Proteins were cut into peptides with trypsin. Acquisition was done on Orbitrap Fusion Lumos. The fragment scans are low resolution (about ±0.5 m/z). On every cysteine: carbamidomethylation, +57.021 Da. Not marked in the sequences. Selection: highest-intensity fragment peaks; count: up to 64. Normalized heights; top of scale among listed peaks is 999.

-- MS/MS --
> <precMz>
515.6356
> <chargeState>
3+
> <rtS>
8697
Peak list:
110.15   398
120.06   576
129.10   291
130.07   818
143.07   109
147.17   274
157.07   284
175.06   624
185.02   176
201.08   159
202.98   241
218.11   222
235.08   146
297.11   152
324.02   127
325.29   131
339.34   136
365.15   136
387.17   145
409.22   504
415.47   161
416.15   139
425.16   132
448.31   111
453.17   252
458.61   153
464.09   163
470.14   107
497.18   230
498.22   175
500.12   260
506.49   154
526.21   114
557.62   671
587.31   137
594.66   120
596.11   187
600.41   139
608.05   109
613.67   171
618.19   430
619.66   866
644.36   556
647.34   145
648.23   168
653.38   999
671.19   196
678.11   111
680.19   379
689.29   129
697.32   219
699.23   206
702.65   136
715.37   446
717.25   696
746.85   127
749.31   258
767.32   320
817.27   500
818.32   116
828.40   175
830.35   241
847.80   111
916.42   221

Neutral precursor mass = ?
Computed: 1543.885 Da. Method: (m/z − 1.00728) × 3.

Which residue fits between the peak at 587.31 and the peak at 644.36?
For a gap of 57.05, the match is glycine (G), with residue mass 57.02.

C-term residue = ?
The residue is arginine (R).

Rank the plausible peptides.
#1 RFGGEAVLAGSIIVR, probability 99%

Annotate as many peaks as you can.
b7 717.25, y1 175.06, immonium F 120.06, y6 644.36, y7 715.37, b6 618.19, y4 or y10++ 500.12, b8 830.35, b7-H2O 699.23, y8 828.40, y3 387.17, b8++ 416.15, y5 587.31